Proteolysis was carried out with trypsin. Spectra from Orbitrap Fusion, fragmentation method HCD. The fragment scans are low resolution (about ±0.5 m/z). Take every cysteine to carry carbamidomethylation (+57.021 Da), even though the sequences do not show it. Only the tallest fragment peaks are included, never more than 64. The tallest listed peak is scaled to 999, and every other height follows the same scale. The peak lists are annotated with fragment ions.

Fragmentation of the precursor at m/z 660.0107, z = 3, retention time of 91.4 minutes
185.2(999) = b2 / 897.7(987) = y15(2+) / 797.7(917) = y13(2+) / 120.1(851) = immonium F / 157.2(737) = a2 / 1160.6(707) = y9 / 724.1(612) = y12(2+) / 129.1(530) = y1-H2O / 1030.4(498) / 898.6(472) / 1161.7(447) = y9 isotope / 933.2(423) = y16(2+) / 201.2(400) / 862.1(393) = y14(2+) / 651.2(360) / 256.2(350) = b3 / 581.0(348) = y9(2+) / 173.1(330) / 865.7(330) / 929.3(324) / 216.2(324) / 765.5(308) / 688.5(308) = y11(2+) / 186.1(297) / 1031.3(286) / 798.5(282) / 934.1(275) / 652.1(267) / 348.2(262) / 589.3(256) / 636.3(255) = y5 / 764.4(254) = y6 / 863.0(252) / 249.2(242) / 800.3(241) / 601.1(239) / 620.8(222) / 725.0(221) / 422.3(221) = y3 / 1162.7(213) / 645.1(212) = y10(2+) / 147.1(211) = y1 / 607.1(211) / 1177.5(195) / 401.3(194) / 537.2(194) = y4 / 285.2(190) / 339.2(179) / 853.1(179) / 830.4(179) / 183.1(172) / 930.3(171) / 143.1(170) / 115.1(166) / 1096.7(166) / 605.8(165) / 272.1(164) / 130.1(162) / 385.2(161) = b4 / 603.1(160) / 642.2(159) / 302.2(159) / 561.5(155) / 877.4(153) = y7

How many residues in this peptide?
Number of residues: 17.

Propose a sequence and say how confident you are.
LAAEFASKPWIQVDM[+15.9949]QK
Match confidence: 99%

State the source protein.
Coagulation factor V (F5, P12259), residues 1953 to 1969.

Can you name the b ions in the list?
b2, b3 and b4.

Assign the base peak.
The m/z 185.2 peak is b2, meaning the first 2 residues (LA), charge 1+.

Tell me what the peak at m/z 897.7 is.
At m/z 897.7: y15(2+), corresponding to the last 15 residues (AEFASKPWIQVDMQK), charge 2+.